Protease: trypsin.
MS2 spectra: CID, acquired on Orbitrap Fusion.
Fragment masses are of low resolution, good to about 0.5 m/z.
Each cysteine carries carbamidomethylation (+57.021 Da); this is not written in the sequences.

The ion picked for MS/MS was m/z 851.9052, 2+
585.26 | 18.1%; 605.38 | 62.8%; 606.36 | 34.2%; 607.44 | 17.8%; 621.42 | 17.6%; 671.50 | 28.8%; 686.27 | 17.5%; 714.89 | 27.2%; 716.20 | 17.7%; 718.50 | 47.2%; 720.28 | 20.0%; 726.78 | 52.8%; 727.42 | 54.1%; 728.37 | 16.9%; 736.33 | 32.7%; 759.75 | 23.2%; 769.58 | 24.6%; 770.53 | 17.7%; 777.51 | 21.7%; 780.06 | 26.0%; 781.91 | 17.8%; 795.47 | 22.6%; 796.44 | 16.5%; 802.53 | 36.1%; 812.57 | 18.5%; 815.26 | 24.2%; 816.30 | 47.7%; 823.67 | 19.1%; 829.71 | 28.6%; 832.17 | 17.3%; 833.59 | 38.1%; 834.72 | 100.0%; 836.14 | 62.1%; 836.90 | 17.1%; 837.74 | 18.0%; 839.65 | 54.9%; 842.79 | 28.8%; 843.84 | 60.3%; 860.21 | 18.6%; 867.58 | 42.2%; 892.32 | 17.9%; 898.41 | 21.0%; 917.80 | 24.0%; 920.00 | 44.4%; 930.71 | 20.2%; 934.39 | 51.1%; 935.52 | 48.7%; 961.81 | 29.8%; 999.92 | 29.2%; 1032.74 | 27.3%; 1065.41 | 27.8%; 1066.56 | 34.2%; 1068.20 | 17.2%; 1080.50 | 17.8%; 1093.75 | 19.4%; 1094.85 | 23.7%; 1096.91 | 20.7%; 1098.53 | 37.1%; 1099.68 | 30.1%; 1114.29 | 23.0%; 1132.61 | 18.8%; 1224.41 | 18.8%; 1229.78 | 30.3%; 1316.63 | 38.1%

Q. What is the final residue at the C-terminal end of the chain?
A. It is lysine (K).

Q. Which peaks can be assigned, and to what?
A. 605.38 is y5, 934.39 is y8, 718.50 is y6, 1098.53 is b9, 1099.68 is b9 iso1, 842.79 is precursor-H2O^2, 1065.41 is y9, 898.41 is b7, 1080.50 is b9-H2O

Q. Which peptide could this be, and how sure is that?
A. YSHSYMESLPDFVK (confidence 0.98)

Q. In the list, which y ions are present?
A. y5, y6, y8 and y9.

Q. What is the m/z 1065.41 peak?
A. The identity of the m/z 1065.41 peak is y9: the last 9 residues (MESLPDFVK), charge 1+.